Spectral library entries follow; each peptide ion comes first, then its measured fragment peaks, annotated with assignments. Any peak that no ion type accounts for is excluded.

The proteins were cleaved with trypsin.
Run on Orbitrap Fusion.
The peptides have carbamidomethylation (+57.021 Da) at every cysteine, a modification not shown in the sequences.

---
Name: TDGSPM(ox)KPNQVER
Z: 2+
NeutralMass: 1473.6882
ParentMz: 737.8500
mz_array: [175.119, 217.082, 245.095, 343.124, 373.191, 435.743, 525.788, 557.786, 569.304, 597.812, 601.298, 620.809, 629.814, 705.851, 728.847, 742.383, 870.477, 1050.571, 1114.565]
intensity_array: [125, 106, 205, 73, 106, 69, 290, 585, 67, 369, 46, 71, 169, 999, 72, 920, 155, 237, 142]
ann: ["y1+", "b2+", "internal-PM(ox)", "b4-H2O+", "internal-PM(ox)K", "y7++", "y9-CH4SO++", "y9++", "y10-CH4SO++", "y11-CH4SO++", "y10++", "y11-H2O++", "y11++", "precursor-CH4SO++", "precursor-H2O++", "y6+", "y7+", "y9-CH4SO+", "y9+"]
Match probability: 0.99